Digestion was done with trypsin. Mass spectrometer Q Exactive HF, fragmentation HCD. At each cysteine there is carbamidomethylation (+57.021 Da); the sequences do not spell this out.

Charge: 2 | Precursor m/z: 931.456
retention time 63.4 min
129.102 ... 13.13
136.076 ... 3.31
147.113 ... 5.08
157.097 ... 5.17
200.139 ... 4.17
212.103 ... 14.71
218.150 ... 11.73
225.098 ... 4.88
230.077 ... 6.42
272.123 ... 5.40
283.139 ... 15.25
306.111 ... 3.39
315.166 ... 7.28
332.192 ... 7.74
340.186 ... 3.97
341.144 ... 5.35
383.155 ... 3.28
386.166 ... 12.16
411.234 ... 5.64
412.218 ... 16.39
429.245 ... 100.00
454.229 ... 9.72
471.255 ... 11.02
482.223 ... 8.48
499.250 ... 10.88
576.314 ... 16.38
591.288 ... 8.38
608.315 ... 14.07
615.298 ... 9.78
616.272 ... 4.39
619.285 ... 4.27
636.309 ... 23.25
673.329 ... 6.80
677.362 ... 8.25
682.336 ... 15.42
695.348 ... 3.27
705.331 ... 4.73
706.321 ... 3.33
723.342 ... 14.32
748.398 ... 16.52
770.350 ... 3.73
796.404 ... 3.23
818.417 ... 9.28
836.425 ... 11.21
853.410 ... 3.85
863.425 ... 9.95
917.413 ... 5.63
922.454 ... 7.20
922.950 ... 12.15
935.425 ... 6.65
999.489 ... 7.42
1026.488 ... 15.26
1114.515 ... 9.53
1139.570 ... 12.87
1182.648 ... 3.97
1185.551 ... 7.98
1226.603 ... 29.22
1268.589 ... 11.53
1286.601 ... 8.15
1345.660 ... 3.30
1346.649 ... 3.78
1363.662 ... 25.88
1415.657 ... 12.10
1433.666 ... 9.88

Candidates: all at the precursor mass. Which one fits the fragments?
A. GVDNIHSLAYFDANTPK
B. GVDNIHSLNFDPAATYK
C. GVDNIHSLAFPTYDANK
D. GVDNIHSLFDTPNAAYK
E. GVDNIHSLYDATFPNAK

Candidate E.

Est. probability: 99%
Fragment ions:
a2	129.102
imm Y	136.076
y1	147.113
b2	157.097
y2-H2O	200.139
internal-PN	212.103
y2	218.150
internal-HS	225.098
internal-DN	230.077
b3	272.123
internal-PNA	283.139
y3-NH3	315.166
y3	332.192
b4	386.166
y4-H2O	411.234
y4-NH3	412.218
y4	429.245
a5	471.255
b5-NH3	482.223
b5	499.250
y5	576.314
a6	608.315
b6-NH3	619.285
b6	636.309
y12-H2O²⁺	673.329
y6	677.362
y12²⁺	682.336
a7	695.348
b7-H2O	705.331
b7-NH3	706.321
b7	723.342
y7	748.398
b8-H2O	818.417
b8	836.425
y15²⁺	853.410
y8	863.425
parent-H2O²⁺	922.454
parent-NH3²⁺	922.950
b9	999.489
y9	1026.488
b10	1114.515
y10	1139.570
b11	1185.551
y11	1226.603
b12-H2O	1268.589
b12	1286.601
y12-H2O	1345.660
y12	1363.662
b13-H2O	1415.657
b13	1433.666